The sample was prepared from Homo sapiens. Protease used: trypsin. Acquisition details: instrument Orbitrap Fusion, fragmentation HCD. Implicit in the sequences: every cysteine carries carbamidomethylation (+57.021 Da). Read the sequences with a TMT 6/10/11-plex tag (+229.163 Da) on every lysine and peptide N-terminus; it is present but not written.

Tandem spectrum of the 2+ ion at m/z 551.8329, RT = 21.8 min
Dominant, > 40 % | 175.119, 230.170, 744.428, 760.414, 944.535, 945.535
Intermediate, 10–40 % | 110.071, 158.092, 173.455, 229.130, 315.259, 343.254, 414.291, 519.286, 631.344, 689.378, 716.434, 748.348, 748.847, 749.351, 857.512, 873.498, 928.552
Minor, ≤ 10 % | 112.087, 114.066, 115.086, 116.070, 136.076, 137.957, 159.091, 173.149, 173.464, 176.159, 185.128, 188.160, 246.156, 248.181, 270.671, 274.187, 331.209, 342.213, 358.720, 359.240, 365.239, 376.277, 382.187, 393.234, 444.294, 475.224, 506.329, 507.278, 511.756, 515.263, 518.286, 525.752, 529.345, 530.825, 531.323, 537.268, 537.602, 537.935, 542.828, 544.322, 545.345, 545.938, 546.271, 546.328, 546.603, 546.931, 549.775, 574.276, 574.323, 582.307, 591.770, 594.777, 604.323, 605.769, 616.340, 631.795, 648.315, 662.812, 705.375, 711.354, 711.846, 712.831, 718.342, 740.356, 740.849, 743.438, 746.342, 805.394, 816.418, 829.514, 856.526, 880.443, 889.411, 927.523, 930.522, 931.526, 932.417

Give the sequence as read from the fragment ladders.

The precursor at m/z 551.8329 with charge 2+ has a neutral mass of 1101.651 Da.

For the y series, read from the C-terminus and start from water plus a proton (19.018):
y1 175.119: +156.101 = R
y2 246.156: +71.037 = A
y3 359.240: +113.084 = L/I
y5 529.345: +170.105 = tentatively A + V, or G + L/I, order unknown
y6 689.378: +160.033 = C(+57.02)
y7 760.414: +71.036 = A
MH+ minus the last y ion: 342.24 = L/I with the terminal +229.16

From the N-terminus, the b series, with one proton (1.007) as its origin:
b1 343.254: +342.247 = L/I with the terminal +229.16
b2 414.291: +71.037 = A
b3 574.323: +160.032 = C(+57.02)
b4 631.344: +57.021 = G
b5 744.428: +113.084 = L/I
b6 857.512: +113.084 = L/I
b7 928.552: +71.040 = A
Step from the last b ion to MH+ less water: 156.10 = R

It matches LACGIIAR, which is 1101.653 Da by calculation. Note that the steps do not separate L from I.

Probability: 0.99
Peaks accounted for: {"R-NH3 immonium": 112.087, "y1-NH3": 158.092, "y1": 175.119, "internal IA": 185.128, "y2-NH3": 229.130, "cleaved tag": 230.170, "y2": 246.156, "a1": 315.259, "y3-NH3": 342.213, "b1": 343.254, "y3": 359.240, "b2": 414.291, "y5": 529.345, "prec-H2O 2+": 542.828, "a3": 546.328, "b3": 574.323, "b4": 631.344, "y6": 689.378, "a5": 716.434, "b5": 744.428, "y7": 760.414, "a6": 829.514, "b6": 857.512, "b7": 928.552}